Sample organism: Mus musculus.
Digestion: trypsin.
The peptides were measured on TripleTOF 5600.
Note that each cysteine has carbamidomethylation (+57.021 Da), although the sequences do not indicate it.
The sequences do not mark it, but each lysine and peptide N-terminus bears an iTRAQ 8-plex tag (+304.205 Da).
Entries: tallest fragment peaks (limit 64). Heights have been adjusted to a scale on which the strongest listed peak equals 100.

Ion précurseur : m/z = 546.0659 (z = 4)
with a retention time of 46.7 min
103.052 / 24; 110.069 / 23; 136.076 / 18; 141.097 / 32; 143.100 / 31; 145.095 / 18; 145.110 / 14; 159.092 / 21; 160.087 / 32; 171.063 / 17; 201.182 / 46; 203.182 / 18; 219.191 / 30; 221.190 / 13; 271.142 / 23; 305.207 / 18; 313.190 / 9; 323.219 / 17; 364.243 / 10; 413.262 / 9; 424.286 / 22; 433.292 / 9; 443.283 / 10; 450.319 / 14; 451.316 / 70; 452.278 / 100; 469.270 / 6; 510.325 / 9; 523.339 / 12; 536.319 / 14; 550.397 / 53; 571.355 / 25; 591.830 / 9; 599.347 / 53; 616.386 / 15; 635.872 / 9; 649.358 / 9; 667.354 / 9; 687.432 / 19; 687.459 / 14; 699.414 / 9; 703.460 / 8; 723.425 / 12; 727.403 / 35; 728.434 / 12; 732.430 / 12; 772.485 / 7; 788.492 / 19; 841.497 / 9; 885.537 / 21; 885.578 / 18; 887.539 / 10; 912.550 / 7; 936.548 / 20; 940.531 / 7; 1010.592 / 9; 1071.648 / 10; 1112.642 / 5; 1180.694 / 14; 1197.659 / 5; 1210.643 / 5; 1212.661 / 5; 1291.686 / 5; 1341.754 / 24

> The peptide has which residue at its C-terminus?
Lysine (K).

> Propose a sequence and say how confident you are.
FFQLAAQWPTHVK (prob. 0.99)

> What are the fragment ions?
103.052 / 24 none; 110.069 / 23 Imm-H; 136.076 / 18 none; 141.097 / 32 none; 143.100 / 31 none; 145.095 / 18 none; 145.110 / 14 none; 159.092 / 21 Imm-W; 160.087 / 32 none; 171.063 / 17 none; 201.182 / 46 none; 203.182 / 18 none; 219.191 / 30 none; 221.190 / 13 none; 271.142 / 23 none; 305.207 / 18 none; 313.190 / 9 none; 323.219 / 17 none; 364.243 / 10 none; 413.262 / 9 none; 424.286 / 22 a1; 433.292 / 9 none; 443.283 / 10 y5++; 450.319 / 14 none; 451.316 / 70 y1; 452.278 / 100 b1; 469.270 / 6 none; 510.325 / 9 none; 523.339 / 12 none; 536.319 / 14 y6++; 550.397 / 53 y2; 571.355 / 25 a2; 591.830 / 9 y7-NH3++; 599.347 / 53 b2; 616.386 / 15 none; 635.872 / 9 y8++; 649.358 / 9 none; 667.354 / 9 none; 687.432 / 19 y3; 687.459 / 14 none; 699.414 / 9 a3; 703.460 / 8 none; 723.425 / 12 none; 727.403 / 35 b3; 728.434 / 12 none; 732.430 / 12 none; 772.485 / 7 none; 788.492 / 19 y4; 841.497 / 9 none; 885.537 / 21 y5; 885.578 / 18 none; 887.539 / 10 none; 912.550 / 7 none; 936.548 / 20 none; 940.531 / 7 none; 1010.592 / 9 none; 1071.648 / 10 none; 1112.642 / 5 none; 1180.694 / 14 none; 1197.659 / 5 none; 1210.643 / 5 none; 1212.661 / 5 none; 1291.686 / 5 none; 1341.754 / 24 y9